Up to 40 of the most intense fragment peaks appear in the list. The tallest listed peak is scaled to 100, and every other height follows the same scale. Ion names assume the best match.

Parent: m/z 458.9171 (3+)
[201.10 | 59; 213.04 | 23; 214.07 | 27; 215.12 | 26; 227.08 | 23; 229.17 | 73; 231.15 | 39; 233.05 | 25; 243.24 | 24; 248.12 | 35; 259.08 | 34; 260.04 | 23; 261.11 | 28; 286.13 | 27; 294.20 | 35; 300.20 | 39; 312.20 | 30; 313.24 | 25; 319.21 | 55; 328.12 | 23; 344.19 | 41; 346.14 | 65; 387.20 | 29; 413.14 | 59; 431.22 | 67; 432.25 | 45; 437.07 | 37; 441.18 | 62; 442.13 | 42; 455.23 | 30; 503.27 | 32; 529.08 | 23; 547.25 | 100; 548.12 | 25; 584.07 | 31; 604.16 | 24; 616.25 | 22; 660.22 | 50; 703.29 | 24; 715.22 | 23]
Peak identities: 231.15 a2 or y2-NH3 | 248.12 y2 | 259.08 b2 | 319.21 y3 | 344.19 a3 | 387.20 y7^2 | 432.25 y4 | 455.23 b4-H2O | 529.08 b9^2 | 547.25 y5 | 548.12 y5 isotope | 660.22 y6 | 715.22 b6
Suggested sequence: EELTELLDLATK
Match confidence: 0.99
PTMs: none
Backbone bonds with an ion: 7 of 11
Protein match: Putative NAD(P)H nitroreductase YodC (yodC, P81102)
Organism: Bacillus subtilis
Measured neutral mass: 1373.729 Da
Residues whose order the peaks leave open: L3-E5, T11-K12

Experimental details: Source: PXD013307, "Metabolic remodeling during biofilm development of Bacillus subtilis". The analysed material came from Bacillus subtilis subsp. subtilis NCIB 3610 = ATCC 6051 = DSM 10. Experimental condition: strain: NCIB 3610; material: pellicle biofilm cells; time: 28 h. The peptides result from digestion with trypsin. Note that fragmentation was by HCD. Expect fragment mass errors of up to 0.5 m/z.